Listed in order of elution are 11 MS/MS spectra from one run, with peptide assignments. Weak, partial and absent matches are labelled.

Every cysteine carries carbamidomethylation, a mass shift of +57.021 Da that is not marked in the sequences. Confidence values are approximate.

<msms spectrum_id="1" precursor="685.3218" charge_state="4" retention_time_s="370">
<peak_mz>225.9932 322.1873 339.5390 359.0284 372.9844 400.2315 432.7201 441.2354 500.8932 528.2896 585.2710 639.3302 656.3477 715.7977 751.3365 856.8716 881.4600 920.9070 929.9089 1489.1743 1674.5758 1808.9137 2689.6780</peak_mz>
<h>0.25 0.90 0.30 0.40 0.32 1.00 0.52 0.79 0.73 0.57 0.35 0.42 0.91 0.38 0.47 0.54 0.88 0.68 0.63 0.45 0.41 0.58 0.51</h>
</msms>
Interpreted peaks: y3 400.2315; y7-NH3^2 432.7201; y7^2 441.2354; y4 528.2896; y5 656.3477; b14-NH3^2 856.8716; y7 881.4600; b15-NH3^2 920.9070
Candidate: QAQEQHHQQHHQPDQPQQQPQR
Assignment confidence: 60%

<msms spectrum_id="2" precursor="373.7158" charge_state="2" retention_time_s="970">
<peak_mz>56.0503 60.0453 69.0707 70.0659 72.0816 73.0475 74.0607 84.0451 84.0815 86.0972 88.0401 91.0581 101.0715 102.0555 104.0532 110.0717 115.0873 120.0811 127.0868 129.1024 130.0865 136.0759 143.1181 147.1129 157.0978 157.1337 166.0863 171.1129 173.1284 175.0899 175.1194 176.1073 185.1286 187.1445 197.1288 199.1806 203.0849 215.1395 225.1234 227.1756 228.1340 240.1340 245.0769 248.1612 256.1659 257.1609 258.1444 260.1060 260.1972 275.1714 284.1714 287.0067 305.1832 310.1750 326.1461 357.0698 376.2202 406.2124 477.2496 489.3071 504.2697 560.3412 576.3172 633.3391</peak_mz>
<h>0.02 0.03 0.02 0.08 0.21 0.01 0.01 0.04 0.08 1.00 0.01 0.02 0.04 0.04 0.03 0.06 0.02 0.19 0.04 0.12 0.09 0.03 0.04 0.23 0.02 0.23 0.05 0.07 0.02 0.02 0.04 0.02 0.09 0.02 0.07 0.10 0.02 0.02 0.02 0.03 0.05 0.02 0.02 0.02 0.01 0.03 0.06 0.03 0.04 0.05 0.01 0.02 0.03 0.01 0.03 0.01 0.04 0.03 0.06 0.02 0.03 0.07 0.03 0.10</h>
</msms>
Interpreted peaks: immonium V 72.0816; immonium Q-NH3 84.0451; immonium K-NH3 84.0815; immonium L/I 86.0972; immonium Q 101.0715; immonium M 104.0532; y1-H2O 129.1024; y1-NH3 130.0865; a2 143.1181; y1 147.1129; int GV 157.0978; b2 171.1129; int AM-CO 175.0899; int AM 203.0849; int GVA 228.1340; y2-H2O 257.1609; y2-NH3 258.1444; int MQ 260.1060; y2 275.1714; y3 406.2124; y4 477.2496; y5 576.3172; y6 633.3391
Candidate: LGVAMQK
Assignment confidence: 99%
Precursor error: +1.9 ppm
Matched intensity: 60%

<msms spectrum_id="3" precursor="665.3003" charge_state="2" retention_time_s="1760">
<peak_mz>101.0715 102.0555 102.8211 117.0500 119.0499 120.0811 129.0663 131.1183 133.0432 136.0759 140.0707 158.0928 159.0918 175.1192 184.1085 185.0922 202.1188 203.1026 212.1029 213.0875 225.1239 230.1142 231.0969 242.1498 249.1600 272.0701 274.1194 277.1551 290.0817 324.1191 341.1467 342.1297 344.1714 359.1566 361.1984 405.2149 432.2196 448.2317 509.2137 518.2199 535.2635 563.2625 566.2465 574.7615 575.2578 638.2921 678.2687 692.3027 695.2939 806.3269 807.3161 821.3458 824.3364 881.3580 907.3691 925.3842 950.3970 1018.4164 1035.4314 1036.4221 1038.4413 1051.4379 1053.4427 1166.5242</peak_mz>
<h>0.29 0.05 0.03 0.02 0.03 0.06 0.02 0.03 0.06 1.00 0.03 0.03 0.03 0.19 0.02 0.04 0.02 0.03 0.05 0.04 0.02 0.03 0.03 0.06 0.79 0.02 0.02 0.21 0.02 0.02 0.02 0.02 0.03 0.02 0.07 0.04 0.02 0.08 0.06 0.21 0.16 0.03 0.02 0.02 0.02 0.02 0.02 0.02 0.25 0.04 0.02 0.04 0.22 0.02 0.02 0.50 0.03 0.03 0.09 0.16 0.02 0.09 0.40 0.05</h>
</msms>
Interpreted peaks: immonium Q 101.0715; immonium E 102.0555; immonium C(cam) 133.0432; immonium Y 136.0759; y1-NH3 158.0928; immonium W 159.0918; y1 175.1192; int QT-CO 202.1188; int TE-CO 203.1026; int QT-H2O 212.1029; int TE-H2O 213.0875; int QT 230.1142; int TE 231.0969; int LQ 242.1498; a2 249.1600; int EC-H2O 272.0701; int SW 274.1194; b2 277.1551; int EC 290.0817; int QTE-H2O 341.1467; y2-NH3 344.1714; int QTE 359.1566; y2 361.1984; b3 405.2149; y3 448.2317; y8-H2O^2 518.2199; y4 535.2635; y9-H2O^2 574.7615; y9-NH3^2 575.2578; y5-NH3 678.2687; y5 695.2939; y6-H2O 806.3269; y6-NH3 807.3161; y6 824.3364; y7-H2O 907.3691; y7 925.3842; y8-H2O 1035.4314; y8-NH3 1036.4221; y8 1053.4427; y9 1166.5242
Candidate: YLQTECSSWR
Assignment confidence: 99%
Precursor error: +3.1 ppm
Matched intensity: 88%

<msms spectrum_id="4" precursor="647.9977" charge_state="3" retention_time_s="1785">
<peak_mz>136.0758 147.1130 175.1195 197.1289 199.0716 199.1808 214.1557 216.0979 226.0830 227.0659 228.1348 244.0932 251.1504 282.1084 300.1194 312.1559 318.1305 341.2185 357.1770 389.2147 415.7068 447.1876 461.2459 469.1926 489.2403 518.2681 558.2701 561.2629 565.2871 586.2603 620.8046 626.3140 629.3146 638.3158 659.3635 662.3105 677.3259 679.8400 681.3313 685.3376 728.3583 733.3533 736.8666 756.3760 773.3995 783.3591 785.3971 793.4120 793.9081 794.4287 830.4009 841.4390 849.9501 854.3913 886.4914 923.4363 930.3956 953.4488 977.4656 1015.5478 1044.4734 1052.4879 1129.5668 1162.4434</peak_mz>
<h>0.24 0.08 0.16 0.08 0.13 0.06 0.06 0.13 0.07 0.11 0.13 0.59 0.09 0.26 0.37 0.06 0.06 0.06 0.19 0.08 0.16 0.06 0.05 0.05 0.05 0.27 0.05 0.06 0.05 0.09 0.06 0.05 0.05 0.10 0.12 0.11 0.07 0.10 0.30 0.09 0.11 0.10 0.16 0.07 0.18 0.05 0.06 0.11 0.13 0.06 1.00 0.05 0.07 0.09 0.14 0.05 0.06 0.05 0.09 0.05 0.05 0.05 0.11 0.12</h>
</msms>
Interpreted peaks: y1 147.1130; a2 216.0979; b2-H2O 226.0830; b2-NH3 227.0659; b2 244.0932; int LLN 341.2185; b3 357.1770; y10^2 565.2871; y11-NH3^2 620.8046; y11^2 629.3146; y6 659.3635; y12^2 679.8400; y13-NH3^2 728.3583; y13^2 736.8666; y7-NH3 756.3760; y7 773.3995; y14^2 793.4120; y14^2+i 793.9081; y15-NH3^2 841.4390; y15^2 849.9501; y8 886.4914; y9 1015.5478; y10 1129.5668
Candidate: DQLLNTQNELNGANNRK
Assignment confidence: 99%
Precursor error: +2.5 ppm
Matched intensity: 35%
Looks chimeric with: YGDHIVCSDDVYGGTQR [z=3] - y1 175.1195; y4 461.2459; y5 518.2681; b5 586.2603; y6 681.3313; b10 1162.4434

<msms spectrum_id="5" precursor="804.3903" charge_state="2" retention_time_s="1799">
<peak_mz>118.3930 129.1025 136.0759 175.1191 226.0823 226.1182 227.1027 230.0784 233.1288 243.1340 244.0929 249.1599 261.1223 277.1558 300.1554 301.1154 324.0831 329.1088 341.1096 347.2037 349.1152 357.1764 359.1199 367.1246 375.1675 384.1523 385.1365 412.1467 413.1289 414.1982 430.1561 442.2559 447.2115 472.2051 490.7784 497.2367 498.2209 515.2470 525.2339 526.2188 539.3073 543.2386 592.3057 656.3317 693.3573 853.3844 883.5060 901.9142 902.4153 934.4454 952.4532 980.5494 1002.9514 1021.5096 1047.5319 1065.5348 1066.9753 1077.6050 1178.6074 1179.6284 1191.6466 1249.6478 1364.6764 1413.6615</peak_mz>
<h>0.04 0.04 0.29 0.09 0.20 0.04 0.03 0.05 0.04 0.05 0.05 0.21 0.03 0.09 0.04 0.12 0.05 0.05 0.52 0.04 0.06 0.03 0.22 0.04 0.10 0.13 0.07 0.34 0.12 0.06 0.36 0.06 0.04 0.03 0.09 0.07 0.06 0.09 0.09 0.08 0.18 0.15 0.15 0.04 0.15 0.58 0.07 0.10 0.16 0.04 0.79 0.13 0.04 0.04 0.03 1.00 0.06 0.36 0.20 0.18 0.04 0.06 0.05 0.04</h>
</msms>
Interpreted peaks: y1 175.1191; b2-H2O 226.0823; int ND 230.0784; b2 244.0929; int DAI 300.1554; int NDA 301.1154; b3-H2O 341.1096; y3 347.2037; b3 359.1199; b4-H2O 412.1467; b4-NH3 413.1289; int NDAI 414.1982; b4 430.1561; a5 515.2470; b5-H2O 525.2339; b5-NH3 526.2188; b5 543.2386; y6 592.3057; b6 656.3317; y7 693.3573; y8 853.3844; y9-H2O 934.4454; y9 952.4532; y10-H2O 1047.5319; y10 1065.5348; y12 1249.6478; y13 1364.6764
Candidate: ENDAIIVCTGSTTAR
Assignment confidence: 99%
Precursor error: +2.5 ppm
Matched intensity: 62%

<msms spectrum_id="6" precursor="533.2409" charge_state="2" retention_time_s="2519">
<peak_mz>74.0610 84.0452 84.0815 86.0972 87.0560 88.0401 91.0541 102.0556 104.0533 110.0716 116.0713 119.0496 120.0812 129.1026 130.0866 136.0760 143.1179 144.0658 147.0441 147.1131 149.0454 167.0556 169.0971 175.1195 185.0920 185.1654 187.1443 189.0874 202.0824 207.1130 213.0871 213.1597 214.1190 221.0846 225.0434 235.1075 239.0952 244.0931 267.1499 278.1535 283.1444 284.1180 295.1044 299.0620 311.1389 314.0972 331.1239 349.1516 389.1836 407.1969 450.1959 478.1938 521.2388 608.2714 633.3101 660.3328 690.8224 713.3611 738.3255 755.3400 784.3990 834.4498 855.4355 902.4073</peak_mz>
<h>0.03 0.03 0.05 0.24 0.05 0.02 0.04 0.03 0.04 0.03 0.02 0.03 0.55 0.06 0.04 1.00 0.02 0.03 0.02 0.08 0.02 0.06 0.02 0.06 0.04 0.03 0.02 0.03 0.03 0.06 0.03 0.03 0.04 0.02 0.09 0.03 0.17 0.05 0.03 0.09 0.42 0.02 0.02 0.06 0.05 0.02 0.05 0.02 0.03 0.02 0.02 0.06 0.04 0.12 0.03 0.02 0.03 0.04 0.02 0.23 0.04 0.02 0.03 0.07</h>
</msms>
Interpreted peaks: immonium E-H2O 84.0452; immonium K-NH3 84.0815; immonium N 87.0560; immonium E 102.0556; immonium M 104.0533; immonium F 120.0812; y1-H2O 129.1026; y1-NH3 130.0866; immonium Y 136.0760; y1 147.1131; int SN 202.0824; int FS-CO 207.1130; int FS 235.1075; int NE 244.0931; y2 278.1535; a2 283.1444; b2 311.1389; int SNE 331.1239; int FSN 349.1516; y3-H2O 389.1836; y3 407.1969; int FSNE 478.1938; y4 521.2388; y5 608.2714; y6 755.3400; y7 902.4073
Candidate: YFFSNEMK
Assignment confidence: 99%
Precursor error: +3.3 ppm
Matched intensity: 69%

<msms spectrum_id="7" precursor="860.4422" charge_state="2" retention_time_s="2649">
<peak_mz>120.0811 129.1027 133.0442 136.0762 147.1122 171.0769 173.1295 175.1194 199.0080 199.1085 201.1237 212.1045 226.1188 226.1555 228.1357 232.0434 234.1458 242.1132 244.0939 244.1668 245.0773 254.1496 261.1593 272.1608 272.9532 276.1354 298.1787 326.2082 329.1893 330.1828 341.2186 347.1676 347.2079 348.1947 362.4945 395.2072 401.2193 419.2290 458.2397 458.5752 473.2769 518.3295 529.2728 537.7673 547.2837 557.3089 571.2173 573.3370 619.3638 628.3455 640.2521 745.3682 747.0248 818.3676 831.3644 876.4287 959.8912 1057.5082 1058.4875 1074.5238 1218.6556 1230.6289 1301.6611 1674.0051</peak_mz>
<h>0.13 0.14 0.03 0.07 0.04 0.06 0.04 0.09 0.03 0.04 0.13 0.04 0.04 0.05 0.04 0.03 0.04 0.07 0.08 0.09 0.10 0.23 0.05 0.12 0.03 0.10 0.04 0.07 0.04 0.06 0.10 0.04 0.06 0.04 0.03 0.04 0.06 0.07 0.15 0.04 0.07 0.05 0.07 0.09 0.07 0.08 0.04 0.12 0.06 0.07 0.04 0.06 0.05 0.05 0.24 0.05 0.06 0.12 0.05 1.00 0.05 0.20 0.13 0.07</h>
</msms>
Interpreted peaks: immonium F 120.0811; y1-H2O 129.1027; y1 147.1122; int SL-CO 173.1295; int PT 199.1085; int SL 201.1237; y2-H2O 226.1555; int AGV 228.1357; y2 244.1668; b3-H2O 254.1496; int LF 261.1593; b3 272.1608; int FAG 276.1354; int VPT 298.1787; int SLF-H2O 330.1828; int SLF 348.1947; b4-H2O 401.2193; b4 419.2290; b6-H2O 529.2728; y10^2 537.7673; b6 547.2837; y5 573.3370; b7-H2O 628.3455; y8 876.4287; y10-NH3 1057.5082; y10 1074.5238; y12 1230.6289; y13 1301.6611
Candidate: ASLFAGVPTMGDSNKPK
Assignment confidence: 99%
Precursor error: +2.1 ppm
Matched intensity: 60%

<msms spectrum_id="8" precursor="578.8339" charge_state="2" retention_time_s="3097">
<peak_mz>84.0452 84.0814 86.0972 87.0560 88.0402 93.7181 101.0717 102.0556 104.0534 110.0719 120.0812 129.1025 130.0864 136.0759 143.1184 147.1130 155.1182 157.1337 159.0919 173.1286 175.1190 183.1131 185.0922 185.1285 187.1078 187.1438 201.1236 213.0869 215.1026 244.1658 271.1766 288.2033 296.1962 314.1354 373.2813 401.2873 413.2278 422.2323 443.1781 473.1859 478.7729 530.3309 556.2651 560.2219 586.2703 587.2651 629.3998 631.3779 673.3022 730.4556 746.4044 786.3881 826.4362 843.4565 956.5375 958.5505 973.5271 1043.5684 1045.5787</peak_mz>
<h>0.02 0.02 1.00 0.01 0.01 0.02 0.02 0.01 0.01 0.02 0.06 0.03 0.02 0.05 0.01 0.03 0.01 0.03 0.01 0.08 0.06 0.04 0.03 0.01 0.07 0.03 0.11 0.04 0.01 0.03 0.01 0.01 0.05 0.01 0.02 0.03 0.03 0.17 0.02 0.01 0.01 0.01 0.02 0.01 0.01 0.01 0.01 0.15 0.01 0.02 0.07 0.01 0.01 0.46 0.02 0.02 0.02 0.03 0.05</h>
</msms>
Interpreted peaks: immonium E-H2O 84.0452; immonium L/I 86.0972; immonium D 88.0402; immonium E 102.0556; a2 173.1286; y1 175.1190; b2-H2O 183.1131; int PD-CO 185.0922; b2 201.1236; int PD 213.0869; y2-NH3 271.1766; y2 288.2033; b3-H2O 296.1962; int PDT 314.1354; y3 401.2873; y7-H2O^2 413.2278; y7^2 422.2323; int PDTE 443.1781; y8^2 478.7729; y4 530.3309; int PDTEI 556.2651; y5 631.3779; y6 746.4044; y7-NH3 826.4362; y7 843.4565; y8 956.5375; y9 1043.5684
Candidate: LSIPDTEILR
Assignment confidence: 99%
Precursor error: +2.9 ppm
Matched intensity: 78%

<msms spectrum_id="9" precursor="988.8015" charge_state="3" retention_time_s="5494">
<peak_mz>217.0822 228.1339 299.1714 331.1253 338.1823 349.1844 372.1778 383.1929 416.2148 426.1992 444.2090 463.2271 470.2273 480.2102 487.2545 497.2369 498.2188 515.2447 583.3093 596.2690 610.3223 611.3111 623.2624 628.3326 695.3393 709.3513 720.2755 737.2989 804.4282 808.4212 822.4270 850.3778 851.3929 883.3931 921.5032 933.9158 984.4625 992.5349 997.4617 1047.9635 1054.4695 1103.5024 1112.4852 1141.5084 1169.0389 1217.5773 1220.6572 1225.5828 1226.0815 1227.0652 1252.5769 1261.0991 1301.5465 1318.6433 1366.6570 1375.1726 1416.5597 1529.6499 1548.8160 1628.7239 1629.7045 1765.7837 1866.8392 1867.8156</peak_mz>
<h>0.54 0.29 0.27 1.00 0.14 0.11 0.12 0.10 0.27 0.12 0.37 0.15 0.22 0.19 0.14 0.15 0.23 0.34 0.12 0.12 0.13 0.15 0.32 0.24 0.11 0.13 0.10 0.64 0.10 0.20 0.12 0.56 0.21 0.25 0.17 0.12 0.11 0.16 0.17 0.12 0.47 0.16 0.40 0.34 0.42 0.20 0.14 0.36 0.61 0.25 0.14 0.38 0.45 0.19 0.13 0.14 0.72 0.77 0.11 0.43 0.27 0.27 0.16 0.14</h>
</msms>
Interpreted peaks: b2 217.0822; int NL 228.1339; int NLA 299.1714; b3 331.1253; int VTH 338.1823; y3 349.1844; int IEE 372.1778; a4 416.2148; b4-H2O 426.1992; b4 444.2090; y4 463.2271; a5 487.2545; b5-H2O 497.2369; b5-NH3 498.2188; b5 515.2447; b6-H2O 610.3223; b6-NH3 611.3111; y5 623.2624; b6 628.3326; y6-NH3 720.2755; y6 737.2989; y7 850.3778; y15^2 883.3931; y16^2 933.9158; b18^2 984.4625; y8 997.4617; y18^2 1047.9635; y9 1054.4695; y19-H2O^2 1103.5024; y19^2 1112.4852; y10 1141.5084; y20^2 1169.0389; y21^2 1225.5828; y21^2+i 1226.0815; y22-NH3^2 1252.5769; y22^2 1261.0991; y11 1301.5465; b12-H2O 1318.6433; y12 1416.5597; y13 1529.6499; b14 1548.8160; y14 1628.7239; y15 1765.7837; y16 1866.8392
Candidate: SENLALIEEVTHVLDCSGFLNCNSSR
Assignment confidence: 99%
Precursor error: +2.5 ppm
Matched intensity: 81%

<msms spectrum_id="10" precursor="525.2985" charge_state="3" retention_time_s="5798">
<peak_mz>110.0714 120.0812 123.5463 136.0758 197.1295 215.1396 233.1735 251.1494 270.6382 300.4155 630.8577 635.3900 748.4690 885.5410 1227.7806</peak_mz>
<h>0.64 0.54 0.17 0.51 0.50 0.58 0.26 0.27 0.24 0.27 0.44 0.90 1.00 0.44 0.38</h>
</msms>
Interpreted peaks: immonium H 110.0714; immonium F 120.0812; a2 215.1396; int HL 251.1494; y10^2 630.8577; y5 635.3900; y6 748.4690; y7 885.5410
Candidate: ELADLFHLFSLIR
Assignment confidence: 90%
Precursor error: +4.6 ppm
Matched intensity: 67%

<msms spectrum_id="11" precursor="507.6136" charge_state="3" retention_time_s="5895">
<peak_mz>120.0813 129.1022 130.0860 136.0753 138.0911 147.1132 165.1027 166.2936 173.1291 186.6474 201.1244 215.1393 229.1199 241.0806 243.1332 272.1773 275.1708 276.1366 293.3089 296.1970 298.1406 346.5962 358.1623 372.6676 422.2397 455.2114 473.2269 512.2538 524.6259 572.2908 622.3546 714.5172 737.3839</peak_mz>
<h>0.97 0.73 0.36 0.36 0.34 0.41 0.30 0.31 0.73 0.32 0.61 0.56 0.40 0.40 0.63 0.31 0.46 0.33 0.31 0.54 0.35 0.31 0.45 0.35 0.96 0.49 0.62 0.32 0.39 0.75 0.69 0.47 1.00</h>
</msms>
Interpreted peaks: immonium F 120.0813; y1-H2O 129.1022; y1-NH3 130.0860; y2^2 138.0911; y1 147.1132; a2 173.1291; b2 201.1244; int TI 215.1393; int EV 229.1199; int IE 243.1332; y2 275.1708; int FQ 276.1366; b3-H2O 296.1970; int EEV 358.1623; y3 422.2397; int TIEE 473.2269; b5 572.2908; y5 622.3546; y6 737.3839
Candidate: VTIEEVLDSIFQK
Assignment confidence: 99%
Precursor error: +3.7 ppm
Matched intensity: 70%

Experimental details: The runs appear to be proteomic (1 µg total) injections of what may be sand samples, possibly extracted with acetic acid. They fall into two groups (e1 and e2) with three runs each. Peptides were generated by digestion with trypsin. The experiment used HCD for fragmentation.